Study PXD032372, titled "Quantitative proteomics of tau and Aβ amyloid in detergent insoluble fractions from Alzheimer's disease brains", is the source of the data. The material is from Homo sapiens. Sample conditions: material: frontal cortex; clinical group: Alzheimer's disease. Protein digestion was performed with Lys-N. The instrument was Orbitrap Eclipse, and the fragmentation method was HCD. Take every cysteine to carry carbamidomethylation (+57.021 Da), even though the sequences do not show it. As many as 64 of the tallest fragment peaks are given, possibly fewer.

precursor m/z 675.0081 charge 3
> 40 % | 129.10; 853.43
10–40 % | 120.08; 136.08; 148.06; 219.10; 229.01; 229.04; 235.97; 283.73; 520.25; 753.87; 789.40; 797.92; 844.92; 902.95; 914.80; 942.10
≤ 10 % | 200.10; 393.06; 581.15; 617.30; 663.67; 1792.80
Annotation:
y1 148.06
y2 219.10
b13²⁺ 753.87
b14²⁺ 789.40
b15²⁺ 853.43
b16²⁺ 902.95
b15-NH3²⁺ 844.92
QA internal 200.10
imm. F 120.08
Match: KVSSQSFSEIERQAQVAE
Est. probability: 0.90
Other contenders: none
Mods: none
Monoisotopic mass: 2022.0018 Da
Precursor error: +0.3 ppm
Matched intensity: 46%
Cleavages seen: 5 of 17
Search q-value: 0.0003
Protein: ADP-ribosylation factor GTPase-activating protein 2 (ARFGAP2, Q8N6H7)
Protein positions: 235-252
Neutral mass: 2022.002 Da
Order taken from the database: K1-Q13